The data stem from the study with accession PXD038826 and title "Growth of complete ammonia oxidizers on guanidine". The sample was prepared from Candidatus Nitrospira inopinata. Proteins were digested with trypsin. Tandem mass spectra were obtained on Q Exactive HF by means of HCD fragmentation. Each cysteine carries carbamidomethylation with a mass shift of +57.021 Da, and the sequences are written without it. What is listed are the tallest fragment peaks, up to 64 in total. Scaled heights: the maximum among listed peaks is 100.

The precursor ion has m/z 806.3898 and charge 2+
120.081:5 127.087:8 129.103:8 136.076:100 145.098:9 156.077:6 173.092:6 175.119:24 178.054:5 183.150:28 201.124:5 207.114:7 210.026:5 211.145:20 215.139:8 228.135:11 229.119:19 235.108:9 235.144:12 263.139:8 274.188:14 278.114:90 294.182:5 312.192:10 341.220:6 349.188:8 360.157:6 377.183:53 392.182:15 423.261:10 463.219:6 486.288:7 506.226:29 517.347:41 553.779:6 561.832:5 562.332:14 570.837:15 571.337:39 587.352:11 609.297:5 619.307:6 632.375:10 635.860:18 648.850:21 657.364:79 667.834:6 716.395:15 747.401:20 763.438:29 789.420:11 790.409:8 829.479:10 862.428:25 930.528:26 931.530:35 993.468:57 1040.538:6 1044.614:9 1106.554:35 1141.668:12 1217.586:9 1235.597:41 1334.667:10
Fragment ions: 517.347 [y(4)]; 632.375 [y(5) +D]; 747.401 [y(6) +D]; 862.428 [y(7) +D]; 993.468 [y(8) +M]; 1106.554 [y(9) +I]; 553.779 [y(9)(2+)]; 1235.597 [y(10) +E]; 1334.667 [y(11) +V]; 667.834 [y(11)(2+)]; 278.114 [b(2) +[Carbamyl]-AY]; 377.183 [b(3) +V]; 506.226 [b(4) +E]; 619.307 [b(5) +I]; 129.103 [y(1)-18]; 1217.586 [y(10)-18]; 609.297 [y(10)-18(2+)]; 349.188 [a(3)]; 201.124 [int VE-28]; 229.119 [int VE]; 235.144 [int YV-28]; 263.139 [int YV]; 360.157 [int IMD]; 392.182 [int YVE]; 136.076 [Imm-Y]
Peptide call: [Carbamyl]-AYVEIMDDDTRLK - 70%